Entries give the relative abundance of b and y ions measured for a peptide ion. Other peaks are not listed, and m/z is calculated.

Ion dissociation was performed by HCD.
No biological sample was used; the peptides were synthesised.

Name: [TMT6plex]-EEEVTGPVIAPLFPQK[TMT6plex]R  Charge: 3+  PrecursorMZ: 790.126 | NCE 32
359.213   0.25 = b(1), 557.850   1.00 = y(7)^2, 593.369   0.50 = y(8)^2, 617.298   0.25 = b(3), 716.366   0.50 = b(4)
757.488   0.50 = y(4), 776.482   0.25 = y(12)^2, 817.414   0.50 = b(5), 874.436   1.00 = b(6), 1070.557   0.50 = b(8)
1114.693   0.75 = y(7)

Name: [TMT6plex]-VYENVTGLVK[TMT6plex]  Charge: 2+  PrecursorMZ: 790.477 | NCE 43
329.239   1.00 = b(1), 376.276   0.82 = y(1), 475.344   0.32 = y(2), 492.302   0.31 = b(2), 588.428   0.08 = y(3)
621.345   0.33 = b(3), 645.450   0.22 = y(4), 735.387   0.46 = b(4), 746.497   0.24 = y(5), 834.456   0.16 = b(5)
845.566   0.05 = y(6), 935.504   0.08 = b(6), 959.609   0.05 = y(7), 992.525   0.16 = b(7), 1088.651   0.04 = y(8)
1105.609   0.08 = b(8), 1204.677   0.03 = b(9), 1251.715   0.05 = y(9)

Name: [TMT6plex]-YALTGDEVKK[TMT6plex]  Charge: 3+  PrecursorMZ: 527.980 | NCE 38
252.689   0.20 = y(2)^2, 302.223   0.12 = y(3)^2, 366.744   0.05 = y(4)^2, 376.276   1.00 = y(1), 393.234   0.14 = b(1)
424.258   0.04 = y(5)^2, 452.769   0.04 = y(6)^2, 464.271   0.33 = b(2), 503.293   0.05 = y(7)^2, 504.371   0.83 = y(2)
559.835   0.04 = y(8)^2, 577.355   0.43 = b(3), 595.353   0.07 = y(9)^2, 603.439   0.16 = y(3), 678.402   0.14 = b(4)
732.482   0.05 = y(4), 735.424   0.25 = b(5), 847.509   0.03 = y(5), 850.451   0.47 = b(6), 904.530   0.05 = y(6)
979.493   0.34 = b(7), 1005.578   0.03 = y(7), 1078.562   0.04 = b(8)

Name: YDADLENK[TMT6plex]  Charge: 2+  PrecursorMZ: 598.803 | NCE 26
279.098   0.45 = b(2), 350.135   0.17 = b(3), 366.726   0.06 = y(4)^2, 376.276   0.26 = y(1), 424.240   0.01 = y(5)^2
459.758   0.09 = y(6)^2, 465.162   0.37 = b(4), 490.319   0.82 = y(2), 578.246   0.15 = b(5), 619.361   1.00 = y(3)
707.288   0.10 = b(6), 732.445   0.33 = y(4), 821.331   0.03 = b(7), 847.472   0.29 = y(5), 918.509   0.19 = y(6)
1033.536   0.05 = y(7)

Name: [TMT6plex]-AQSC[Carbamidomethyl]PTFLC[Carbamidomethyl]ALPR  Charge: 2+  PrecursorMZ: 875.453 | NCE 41
175.119   0.25 = y(1), 272.172   0.37 = y(2), 301.207   1.00 = b(1), 385.256   0.09 = y(3), 429.266   0.38 = b(2)
456.293   0.12 = y(4), 516.298   0.24 = b(3), 616.324   0.09 = y(5), 676.329   0.59 = b(4), 729.408   0.07 = y(6)
773.381   0.02 = b(5), 874.429   0.27 = b(6), 876.476   0.07 = y(7), 977.524   0.05 = y(8), 1021.497   0.23 = b(7)
1074.576   0.25 = y(9), 1134.582   0.11 = b(8), 1234.607   0.08 = y(10), 1294.612   0.04 = b(9), 1321.639   0.09 = y(11)
1365.649   0.02 = b(10), 1449.698   0.07 = y(12), 1575.786   0.03 = b(12)

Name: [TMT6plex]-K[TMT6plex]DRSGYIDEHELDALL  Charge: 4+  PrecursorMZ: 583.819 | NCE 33
132.102   0.19 = y(1), 245.186   0.06 = y(2), 294.218   0.01 = b(1)^2, 351.731   0.02 = b(2)^2, 465.266   0.10 = b(8)^3
508.280   0.11 = b(9)^3, 553.967   0.23 = b(10)^3, 596.981   0.48 = b(11)^3, 634.676   0.10 = b(12)^3, 639.882   0.01 = b(7)^2
673.018   1.00 = b(13)^3, 696.697   0.30 = b(14)^3, 761.917   0.18 = b(9)^2, 830.446   0.05 = b(10)^2, 894.968   0.01 = b(11)^2

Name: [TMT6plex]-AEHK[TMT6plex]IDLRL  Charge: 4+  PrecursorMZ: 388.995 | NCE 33
284.158   0.52 = b(3)^2, 288.203   0.32 = y(2), 301.207   0.16 = b(1), 308.860   0.17 = b(4)^3, 346.555   0.02 = b(5)^3
375.243   0.04 = y(7)^3, 384.897   0.13 = b(6)^3, 401.287   0.60 = y(3), 430.250   1.00 = b(2), 462.787   0.24 = b(4)^2
493.832   0.21 = y(6)^2, 516.314   0.30 = y(4), 562.361   0.02 = y(7)^2, 567.309   0.02 = b(3), 576.843   0.02 = b(6)^2
629.398   0.14 = y(5)

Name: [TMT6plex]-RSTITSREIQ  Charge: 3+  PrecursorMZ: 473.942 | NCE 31
147.076   1.00 = y(1), 632.336   1.00 = y(5), 733.384   1.00 = y(6)

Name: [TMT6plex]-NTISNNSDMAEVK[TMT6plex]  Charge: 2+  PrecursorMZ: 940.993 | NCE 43
344.213   0.99 = b(1), 376.276   1.00 = y(1), 445.261   0.95 = b(2), 475.344   0.49 = y(2), 558.345   0.44 = b(3)
604.387   0.22 = y(3), 645.377   0.27 = b(4), 675.424   0.17 = y(4), 759.420   0.21 = b(5), 806.464   0.18 = y(5)
873.463   0.10 = b(6), 921.491   0.07 = y(6), 1008.523   0.05 = y(7), 1075.522   0.28 = b(8)